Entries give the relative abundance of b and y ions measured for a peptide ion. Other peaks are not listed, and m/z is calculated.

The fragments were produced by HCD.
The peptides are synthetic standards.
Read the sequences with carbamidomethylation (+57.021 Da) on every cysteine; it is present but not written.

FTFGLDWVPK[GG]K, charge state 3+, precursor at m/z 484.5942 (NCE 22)
243.655 12 y3++
249.123 29 b2
389.251 5 y2
486.303 100 y3
500.285 6 y7++
528.795 7 y8++
585.372 16 y4
602.330 45 y9++
652.854 10 y10++
681.324 11 b6
771.451 7 y5
867.404 22 b7
886.478 13 y6

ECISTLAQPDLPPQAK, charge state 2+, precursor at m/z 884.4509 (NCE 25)
147.113 1 y1
218.150 5 y2
290.081 10 b2
403.165 9 b3
443.261 6 y4
490.197 4 b4
540.314 63 y5
591.244 4 b5
653.398 11 y6
704.328 12 b6
739.914 2 y14++
768.425 1 y7
775.365 11 b7
865.478 100 y8
903.424 19 b8
993.536 22 y9
1064.573 42 y10
1177.658 11 y11
1228.588 10 b11
1278.705 7 y12
1365.737 12 y13
1478.821 2 y14

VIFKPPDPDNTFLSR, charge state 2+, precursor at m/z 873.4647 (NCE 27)
213.160 26 b2
360.228 15 b3
488.323 6 b4
581.280 2 y10++
585.376 4 b5
629.807 53 y11++
693.854 13 y12++
737.394 6 y6
767.388 6 y13++
797.456 11 b7
949.474 32 y8
1064.501 2 y9
1161.553 11 y10
1258.606 100 y11

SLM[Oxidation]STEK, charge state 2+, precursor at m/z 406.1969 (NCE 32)
147.113 19 y1
201.123 28 b2
276.155 16 y2
306.139 1 y5++
348.159 4 b3
362.681 8 y6++
377.203 17 y3
464.235 44 y4
611.271 100 y5
724.355 5 y6

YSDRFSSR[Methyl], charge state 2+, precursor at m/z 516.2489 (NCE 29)
189.135 81 y1
251.103 21 b2
276.167 3 y2
333.688 100 y5++
363.199 9 y3
391.201 8 y6++
434.717 9 y7++
510.267 23 y4
522.231 8 b4
756.331 3 b6
843.363 28 b7

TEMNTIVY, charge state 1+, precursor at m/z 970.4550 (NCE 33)
182.081 5 y1
231.098 100 b2
281.150 15 y2
362.138 39 b3
476.181 35 b4
577.229 64 b5
690.313 11 b6

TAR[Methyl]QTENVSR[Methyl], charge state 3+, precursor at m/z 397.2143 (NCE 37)
172.108 31 b3++
173.092 14 b2
189.135 76 y1
276.167 100 y2
343.209 24 b3
375.235 48 y3
471.267 26 b4
489.278 94 y4
572.315 30 b5
618.321 13 y5
701.358 17 b6